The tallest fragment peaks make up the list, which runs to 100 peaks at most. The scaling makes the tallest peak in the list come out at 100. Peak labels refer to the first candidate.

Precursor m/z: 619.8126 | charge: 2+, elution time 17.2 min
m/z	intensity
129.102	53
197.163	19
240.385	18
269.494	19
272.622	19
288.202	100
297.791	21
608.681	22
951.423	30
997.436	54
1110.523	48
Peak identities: {"y2": 288.202, "y9": 997.436, "y10": 1110.523, "b9": 951.423}
Peptide call: KLGMDGYGELR
Match confidence: 0.90
Modified residues: none
Elemental formula: C53H87N15O17S
Monoisotopic mass: 1237.6125 Da
Precursor error: -1.5 ppm
Matched intensity: 58%
Protein: MurR/RpiR family transcriptional regulator (CPZ25_008360, A0A4P9C9I4)
Location: 57-67
Precursor neutral mass: 1237.611 Da

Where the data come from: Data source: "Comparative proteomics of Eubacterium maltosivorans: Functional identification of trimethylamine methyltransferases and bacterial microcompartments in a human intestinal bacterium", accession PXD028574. Organism of origin: Eubacterium maltosivorans. Conditions of this sample: material: cells; medium: basal medium with 2.5 g/L peptone and 2.5 g/L yeast extract; time: late exponential phase. Proteins were digested with trypsin. How were the spectra acquired? On Orbitrap Exploris 480, using HCD.